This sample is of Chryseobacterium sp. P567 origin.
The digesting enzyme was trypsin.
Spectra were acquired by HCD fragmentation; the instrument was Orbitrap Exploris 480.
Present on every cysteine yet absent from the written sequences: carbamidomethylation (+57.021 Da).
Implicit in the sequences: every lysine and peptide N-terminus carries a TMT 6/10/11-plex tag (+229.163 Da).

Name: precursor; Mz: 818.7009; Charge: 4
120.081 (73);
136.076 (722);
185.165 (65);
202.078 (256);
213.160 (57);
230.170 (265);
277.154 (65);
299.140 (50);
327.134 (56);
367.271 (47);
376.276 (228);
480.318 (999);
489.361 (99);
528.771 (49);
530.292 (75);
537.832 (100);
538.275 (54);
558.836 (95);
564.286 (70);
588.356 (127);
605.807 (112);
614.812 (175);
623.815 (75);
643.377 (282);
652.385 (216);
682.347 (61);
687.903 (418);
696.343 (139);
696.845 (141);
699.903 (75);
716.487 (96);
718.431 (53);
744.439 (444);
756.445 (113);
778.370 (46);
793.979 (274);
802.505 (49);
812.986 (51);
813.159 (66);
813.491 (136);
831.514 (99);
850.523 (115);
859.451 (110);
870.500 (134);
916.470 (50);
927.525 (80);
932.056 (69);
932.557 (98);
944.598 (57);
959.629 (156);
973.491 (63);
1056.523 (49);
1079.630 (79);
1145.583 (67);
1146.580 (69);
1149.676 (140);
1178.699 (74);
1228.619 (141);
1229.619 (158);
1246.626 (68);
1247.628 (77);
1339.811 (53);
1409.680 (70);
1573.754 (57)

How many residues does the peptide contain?
23 residues long.

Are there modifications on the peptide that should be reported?
The answer is yes: deamidation on N5.

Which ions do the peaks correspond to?
y1+ 376.276, y2++ 367.271, y4+ 959.629, y4++ 480.318, y5++ 537.832, y6++ 588.356, y7++ 652.385, y8++ 687.903, y10++ 793.979, y11++ 850.523, y12++ 932.056, b2+ 530.292, b3+ 643.377, b5+ 859.451, b6+ 916.470, b7+ 973.491, b9+ 1145.583, b10+ 1246.626, b11+ 1409.680, b8-H2O+ 1056.523, b10-H2O+ 1228.619, int. IV-CO 185.165, int. IV 213.160, int. YI 277.154, int. YY-CO 299.140, int. YY 327.134, imm Y 136.076, intact tag 230.170, y12++ iso1 932.557, b9+ iso1 1146.580, b10-H2O+ iso1 1229.619, b10+ iso1 1247.628

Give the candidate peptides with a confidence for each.
NWITN[Deamidated]GGTATYYIVIAQTDPEKK
Match probability: 98%

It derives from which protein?
Cyclohex-1-ene-1-carbonyl-CoA dehydrogenase (EU348_08455, A0A411DLF9, Chryseobacterium indologenes), residues 155 to 177.